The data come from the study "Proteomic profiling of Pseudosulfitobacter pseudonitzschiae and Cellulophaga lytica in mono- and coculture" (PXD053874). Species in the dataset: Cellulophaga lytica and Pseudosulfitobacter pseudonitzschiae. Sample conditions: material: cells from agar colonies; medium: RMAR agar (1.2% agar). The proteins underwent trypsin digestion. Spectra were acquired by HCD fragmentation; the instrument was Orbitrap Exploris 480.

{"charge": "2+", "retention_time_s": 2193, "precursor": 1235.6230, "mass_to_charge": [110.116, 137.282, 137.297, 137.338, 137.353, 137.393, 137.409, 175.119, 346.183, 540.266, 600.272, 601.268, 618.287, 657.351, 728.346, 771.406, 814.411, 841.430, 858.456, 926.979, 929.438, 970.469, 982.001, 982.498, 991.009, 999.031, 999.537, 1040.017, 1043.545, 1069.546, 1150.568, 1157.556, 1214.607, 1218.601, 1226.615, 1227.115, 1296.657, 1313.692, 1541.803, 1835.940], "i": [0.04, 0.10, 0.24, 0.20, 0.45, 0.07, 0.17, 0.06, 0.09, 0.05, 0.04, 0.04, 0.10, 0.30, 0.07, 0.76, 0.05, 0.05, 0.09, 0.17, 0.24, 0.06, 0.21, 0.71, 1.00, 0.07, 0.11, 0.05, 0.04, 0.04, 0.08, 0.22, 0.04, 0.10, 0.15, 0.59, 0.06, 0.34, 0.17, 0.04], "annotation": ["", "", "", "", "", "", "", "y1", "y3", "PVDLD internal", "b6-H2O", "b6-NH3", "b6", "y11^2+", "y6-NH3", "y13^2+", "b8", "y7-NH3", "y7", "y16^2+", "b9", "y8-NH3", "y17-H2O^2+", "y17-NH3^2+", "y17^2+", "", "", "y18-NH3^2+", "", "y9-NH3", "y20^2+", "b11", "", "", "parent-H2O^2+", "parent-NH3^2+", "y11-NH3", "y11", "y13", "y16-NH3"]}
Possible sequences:
* LGGFDQPVDLDNIVEINRENGR (0.90)
Molecular formula: C105H168N32O37
Theoretical neutral mass: 2469.2248 Da
Precursor error: +2.7 ppm
Explained intensity: 78%
Backbone bonds with an ion: 9 of 21
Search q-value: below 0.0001
Species: Cellulophaga lytica